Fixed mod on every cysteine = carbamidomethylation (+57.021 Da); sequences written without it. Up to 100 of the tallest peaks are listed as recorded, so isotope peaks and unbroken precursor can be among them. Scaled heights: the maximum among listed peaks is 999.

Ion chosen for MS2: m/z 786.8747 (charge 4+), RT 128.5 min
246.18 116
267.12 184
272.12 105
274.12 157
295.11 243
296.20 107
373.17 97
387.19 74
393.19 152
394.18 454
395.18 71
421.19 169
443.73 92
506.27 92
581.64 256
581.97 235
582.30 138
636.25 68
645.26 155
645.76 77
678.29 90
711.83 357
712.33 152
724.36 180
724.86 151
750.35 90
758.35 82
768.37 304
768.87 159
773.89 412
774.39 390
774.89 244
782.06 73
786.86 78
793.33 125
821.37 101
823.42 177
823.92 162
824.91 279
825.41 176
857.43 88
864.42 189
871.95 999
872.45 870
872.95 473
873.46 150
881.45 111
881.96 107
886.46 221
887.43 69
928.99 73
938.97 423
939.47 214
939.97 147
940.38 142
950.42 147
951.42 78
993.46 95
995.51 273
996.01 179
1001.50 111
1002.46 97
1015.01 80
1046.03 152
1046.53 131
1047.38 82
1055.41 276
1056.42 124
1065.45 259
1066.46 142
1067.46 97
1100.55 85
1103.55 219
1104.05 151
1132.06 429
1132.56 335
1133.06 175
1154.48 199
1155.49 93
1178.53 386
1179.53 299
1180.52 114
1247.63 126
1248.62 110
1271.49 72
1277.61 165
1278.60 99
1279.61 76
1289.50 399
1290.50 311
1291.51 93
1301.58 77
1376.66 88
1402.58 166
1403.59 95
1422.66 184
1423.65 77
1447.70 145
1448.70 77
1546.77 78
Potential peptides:
1) LEKEEEEDDGDLPVVAEFVDERPEEVK | 0.99
Monoisotopic mass: 3143.4670 Da; Share of listed intensity explained: 42%; Neutral mass: 3143.470 Da
Fragment matches: 871.95 (y15(2+)), 872.45 (y15(2+) iso1), 872.95 (y15(2+) iso2), 773.89 (y13(2+)), 1289.50 (b11), 774.39 (y13(2+) iso1), 1290.50 (b11 iso1), 581.64 (y15(3+)), 774.89 (y13(2+) iso2), 581.97 (y15(3+) iso1), 886.46 (y7), 724.36 (y12(2+)), 823.42 (y14(2+)), 1402.58 (b12), 823.92 (y14(2+) iso1), 645.26 (b11(2+)), 724.86 (y12(2+) iso1), 873.46 (y15(2+) iso3), 1447.70 (y12), 582.30 (y15(3+) iso2), 1247.63 (y10), 246.18 (y2), 1001.50 (y8), 1248.62 (y10 iso1), 296.20 (PVV internal), 1403.59 (b12 iso1), 1291.51 (b11 iso2), 443.73 (y7(2+)), 1376.66 (y11), 1100.55 (y9), 758.35 (b6), 1546.77 (y13), 645.76 (b11(2+) iso1), 1448.70 (y12 iso1), 387.19 (EKE internal), 1271.49 (b11-H2O), 636.25 (b11-H2O(2+))

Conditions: Sample from Homo sapiens. Enzymatic digestion was performed using trypsin. Acquired with HCD fragmentation.